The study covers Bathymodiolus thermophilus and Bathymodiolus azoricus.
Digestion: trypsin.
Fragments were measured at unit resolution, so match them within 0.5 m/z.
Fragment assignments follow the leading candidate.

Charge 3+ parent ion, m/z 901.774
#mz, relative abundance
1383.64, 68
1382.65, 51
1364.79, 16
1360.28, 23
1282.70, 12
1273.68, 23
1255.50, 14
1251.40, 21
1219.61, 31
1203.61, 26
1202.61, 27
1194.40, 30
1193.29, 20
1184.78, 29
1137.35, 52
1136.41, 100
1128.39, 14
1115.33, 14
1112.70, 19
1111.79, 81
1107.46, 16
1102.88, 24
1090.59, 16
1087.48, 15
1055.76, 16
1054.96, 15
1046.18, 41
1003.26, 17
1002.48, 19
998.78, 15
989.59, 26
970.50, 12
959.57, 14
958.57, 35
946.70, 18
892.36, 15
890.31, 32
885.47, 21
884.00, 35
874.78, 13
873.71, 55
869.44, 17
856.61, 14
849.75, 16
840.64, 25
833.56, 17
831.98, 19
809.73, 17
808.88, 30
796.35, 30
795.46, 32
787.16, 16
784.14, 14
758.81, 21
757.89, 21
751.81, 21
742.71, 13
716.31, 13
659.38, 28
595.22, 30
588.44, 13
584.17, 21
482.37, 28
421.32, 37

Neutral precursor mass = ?
Result 2702.300 Da; calc: (m/z − 1.00728) × 3.

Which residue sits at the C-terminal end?
Lysine (K)

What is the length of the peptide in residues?
It contains 24 residues.

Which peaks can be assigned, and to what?
  482.37 y4
  795.46 y7
  958.57 y8
  1087.48 y9
  1202.61 y10
  1273.68 y11
  659.38 b12++
  808.88 b15++
  873.71 b16++
  998.78 b18++
  1054.96 b19++
  1111.79 b20++
  1193.29 b21++
  989.59 b18-H2O++
  1046.18 b19-H2O++
  595.22 y5 or b11++
  959.57 y8 M+1
  1203.61 y10 M+1

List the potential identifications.
AYIIDQAGNKNELADEYSIIYDGK
Confidence: 99%

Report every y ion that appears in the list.
y4, y7, y8, y9, y10 and y11.

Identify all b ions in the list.
b12, b15, b16, b18, b19, b20 and b21.

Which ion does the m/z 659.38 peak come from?
Ion b12++ is the peak at m/z 659.38: the first 12 residues (AYIIDQAGNKNE), charge 2+.